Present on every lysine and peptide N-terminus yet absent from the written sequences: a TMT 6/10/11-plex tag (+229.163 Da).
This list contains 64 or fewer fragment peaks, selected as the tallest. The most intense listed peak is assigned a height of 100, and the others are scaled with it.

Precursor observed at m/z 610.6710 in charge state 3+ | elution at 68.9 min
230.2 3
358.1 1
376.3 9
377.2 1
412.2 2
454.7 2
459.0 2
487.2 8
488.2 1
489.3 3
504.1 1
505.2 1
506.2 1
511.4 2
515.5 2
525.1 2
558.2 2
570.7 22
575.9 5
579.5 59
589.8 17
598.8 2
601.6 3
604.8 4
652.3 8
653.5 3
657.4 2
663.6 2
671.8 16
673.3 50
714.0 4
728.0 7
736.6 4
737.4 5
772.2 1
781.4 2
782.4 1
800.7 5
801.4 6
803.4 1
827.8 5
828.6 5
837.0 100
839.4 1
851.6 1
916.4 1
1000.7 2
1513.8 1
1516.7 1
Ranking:
- GAEADQIIEYLK with a sodium ion in place of a proton (+21.982 Da) (unlocalised) (high)
Protein match: Aminoacyl tRNA synthase complex-interacting multifunctional protein 1 (AIMP1, Q12904) | Position in protein: 15-26
Assigned peaks: y1 at 376.3 | y2 at 489.3 | y3 at 652.3 | y4 at 803.4 | y5^2 at 459.0 | y7^2 at 579.5 | y10^2 at 737.4 | b3 at 487.2 | b4 at 558.2 | b5 at 673.3 | b6 at 801.4 | b9^2 at 589.8 | y7-NH3^2 or y7-H2O^2 at 570.7 | p-H2O^3 at 604.8 | y1 M+1 at 377.2 | b3 M+1 at 488.2 | y3 M+1 at 653.5

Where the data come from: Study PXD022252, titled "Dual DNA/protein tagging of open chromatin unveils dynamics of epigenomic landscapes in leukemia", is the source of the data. This sample is of Homo sapiens origin. The sample: material: nuclear lysate; extract: streptavidin enrichment of biotin-tagged chromatin proteins. The protease here was trypsin. Peptides were fragmented with CID and the spectra were recorded on LTQ Orbitrap. Low-resolution MS/MS; allow 0.5 m/z on fragment masses.